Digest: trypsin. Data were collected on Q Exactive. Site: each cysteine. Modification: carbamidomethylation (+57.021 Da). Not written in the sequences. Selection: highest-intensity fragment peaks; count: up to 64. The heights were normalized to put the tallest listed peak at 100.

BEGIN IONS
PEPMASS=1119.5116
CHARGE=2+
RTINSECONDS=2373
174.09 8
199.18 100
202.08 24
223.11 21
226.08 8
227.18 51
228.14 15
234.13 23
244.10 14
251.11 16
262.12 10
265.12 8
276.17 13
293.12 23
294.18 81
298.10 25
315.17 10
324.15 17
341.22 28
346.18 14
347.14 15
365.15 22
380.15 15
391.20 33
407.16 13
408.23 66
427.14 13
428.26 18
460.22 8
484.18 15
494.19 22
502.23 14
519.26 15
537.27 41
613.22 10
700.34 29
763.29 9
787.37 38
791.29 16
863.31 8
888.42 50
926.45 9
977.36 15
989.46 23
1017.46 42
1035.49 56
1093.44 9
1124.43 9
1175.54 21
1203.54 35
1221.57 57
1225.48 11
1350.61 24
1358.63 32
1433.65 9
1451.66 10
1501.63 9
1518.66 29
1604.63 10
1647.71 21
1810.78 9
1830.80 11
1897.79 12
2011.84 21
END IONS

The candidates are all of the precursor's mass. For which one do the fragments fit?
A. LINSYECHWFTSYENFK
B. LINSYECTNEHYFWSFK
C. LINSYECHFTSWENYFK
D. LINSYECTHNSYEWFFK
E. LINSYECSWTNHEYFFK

The peptide is LINSYECHWFTSYENFK (A). Number of matched b and y ions: 21 for A, 10 for B, 13 for C, 10 for D and 10 for E.

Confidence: 0.90
Fragment annotation:
| m/z | ion |
|---|---|
| 174.09 | internal-NS-CO |
| 199.18 | a2+ |
| 202.08 | internal-NS |
| 223.11 | internal-SY-CO |
| 226.08 | internal-EN-H2O |
| 227.18 | b2+ |
| 228.14 | internal-IN |
| 234.13 | internal-NF-CO |
| 244.10 | internal-EN |
| 251.11 | internal-SY |
| 262.12 | internal-NF |
| 265.12 | internal-YE-CO |
| 276.17 | y2-H2O+ |
| 293.12 | internal-YE |
| 294.18 | y2+ |
| 298.10 | internal-CH |
| 315.17 | internal-INS |
| 324.15 | internal-HW |
| 341.22 | b3+ |
| 347.14 | internal-NSY-H2O |
| 365.15 | internal-NSY |
| 380.15 | internal-SYE |
| 391.20 | y3-NH3+ |
| 407.16 | internal-YEN |
| 408.23 | y3+ |
| 427.14 | internal-ECH |
| 428.26 | b4+ |
| 484.18 | internal-CHW |
| 494.19 | internal-NSYE |
| 519.26 | y4-H2O+ |
| 537.27 | y4+ |
| 613.22 | internal-ECHW |
| 700.34 | y5+ |
| 787.37 | y6+ |
| 888.42 | y7+ |
| 989.46 | a8+ |
| 1017.46 | b8+ |
| 1035.49 | y8+ |
| 1175.54 | a9+ |
| 1203.54 | b9+ |
| 1221.57 | y9+ |
| 1350.61 | b10+ |
| 1358.63 | y10+ |
| 1433.65 | b11-H2O+ |
| 1451.66 | b11+ |
| 1501.63 | y11-NH3+ |
| 1518.66 | y11+ |
| 1647.71 | y12+ |
| 1810.78 | y13+ |
| 1830.80 | b14+ |
| 2011.84 | y15+ |